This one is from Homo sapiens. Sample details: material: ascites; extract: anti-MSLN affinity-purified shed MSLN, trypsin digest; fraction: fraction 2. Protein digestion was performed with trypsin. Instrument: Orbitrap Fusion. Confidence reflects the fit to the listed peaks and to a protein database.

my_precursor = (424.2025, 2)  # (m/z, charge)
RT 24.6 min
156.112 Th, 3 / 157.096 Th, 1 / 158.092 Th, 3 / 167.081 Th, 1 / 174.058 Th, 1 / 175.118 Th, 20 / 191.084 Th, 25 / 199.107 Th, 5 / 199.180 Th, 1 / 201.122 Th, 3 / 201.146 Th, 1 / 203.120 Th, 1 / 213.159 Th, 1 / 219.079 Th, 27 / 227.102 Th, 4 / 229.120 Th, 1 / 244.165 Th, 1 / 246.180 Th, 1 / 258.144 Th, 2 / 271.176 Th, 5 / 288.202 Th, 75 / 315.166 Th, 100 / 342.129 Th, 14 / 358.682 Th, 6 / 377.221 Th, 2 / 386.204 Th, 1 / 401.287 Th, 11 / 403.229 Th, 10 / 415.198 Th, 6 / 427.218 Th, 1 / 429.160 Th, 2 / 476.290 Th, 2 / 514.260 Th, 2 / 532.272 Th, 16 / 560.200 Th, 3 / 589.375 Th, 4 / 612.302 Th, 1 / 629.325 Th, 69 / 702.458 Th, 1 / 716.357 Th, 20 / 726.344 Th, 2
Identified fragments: [(175.118, "y1+"), (288.202, "y2+"), (403.229, "y3+"), (532.272, "y4+"), (629.325, "y5+"), (315.166, "y5++"), (716.357, "y6+"), (358.682, "y6++"), (219.079, "b2+"), (560.200, "b5+"), (158.092, "y1-NH3+"), (271.176, "y2-NH3+"), (386.204, "y3-NH3+"), (514.260, "y4-H2O+"), (612.302, "y5-NH3+"), (191.084, "a2+"), (415.198, "precursor-H2O++"), (199.107, "int. PE-CO"), (201.122, "int. DI-CO"), (227.102, "int. PE"), (229.120, "int. DI"), (342.129, "int. PED"), (429.160, "int. SPED")]
Best match: MSPEDIR (0.99)
Mods: none
Elemental formula: C34H58N10O13S
Share of listed intensity explained: 91%
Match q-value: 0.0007
Protein match: Mesothelin (MSLN, Q13421)
Location: 379-385
Protein's organism: Homo sapiens
Neutral mass: 846.390 Da